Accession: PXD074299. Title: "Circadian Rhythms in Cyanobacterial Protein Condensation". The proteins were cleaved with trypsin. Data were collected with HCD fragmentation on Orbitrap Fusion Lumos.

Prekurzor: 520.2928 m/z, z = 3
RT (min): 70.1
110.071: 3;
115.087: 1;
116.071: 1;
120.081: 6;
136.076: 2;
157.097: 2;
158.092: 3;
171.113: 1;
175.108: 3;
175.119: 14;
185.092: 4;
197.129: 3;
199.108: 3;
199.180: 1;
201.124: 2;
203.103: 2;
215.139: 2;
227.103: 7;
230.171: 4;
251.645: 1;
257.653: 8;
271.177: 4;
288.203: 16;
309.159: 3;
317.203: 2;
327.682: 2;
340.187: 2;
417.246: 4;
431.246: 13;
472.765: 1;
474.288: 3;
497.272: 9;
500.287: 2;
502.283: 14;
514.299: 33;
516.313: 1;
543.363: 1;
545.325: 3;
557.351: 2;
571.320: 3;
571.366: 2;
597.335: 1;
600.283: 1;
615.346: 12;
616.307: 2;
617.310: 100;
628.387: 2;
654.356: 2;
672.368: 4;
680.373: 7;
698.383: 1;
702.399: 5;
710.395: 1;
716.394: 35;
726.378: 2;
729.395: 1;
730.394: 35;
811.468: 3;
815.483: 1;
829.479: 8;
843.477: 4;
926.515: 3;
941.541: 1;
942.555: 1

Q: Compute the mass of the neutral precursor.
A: 1557.857 Da, i.e. (m/z − 1.00728) × 3.

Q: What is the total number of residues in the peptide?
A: 12 residues.

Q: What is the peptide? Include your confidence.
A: [TMT6plex]-SNADLLTTPELR
Match confidence: 99%

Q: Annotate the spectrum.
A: 175.12 y1, 288.20 y2, 417.25 y3, 514.30 y4, 257.65 y4^2+, 615.35 y5, 716.39 y6, 829.48 y7, 942.56 y8, 317.20 b1, 431.25 b2, 502.28 b3, 617.31 b4, 730.39 b5, 843.48 b6, 158.09 y1-NH3, 271.18 y2-NH3, 497.27 y4-NH3, 597.34 y5-H2O, 698.38 y6-H2O, 811.47 y7-H2O, 600.28 b4-NH3, 926.52 b7-H2O, 474.29 a3, 702.40 a5, 815.48 a6, 171.11 internal TP-CO, 175.11 internal TT-CO, 185.09 internal TT-H2O, 197.13 internal LT-H2O, 199.11 internal TP, 203.10 internal TT, 215.14 internal LT, 227.10 internal PE, 340.19 internal PEL, 230.17 intact tag

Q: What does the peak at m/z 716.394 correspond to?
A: m/z 716.394 is assigned as y6, that is, the last 6 residues (TTPELR), charge 1+.

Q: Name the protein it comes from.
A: Protein splicing (Intein) site (Synpcc7942_1609, Q31MT0), residues 356 to 367; number of other genes with the same peptide: 1.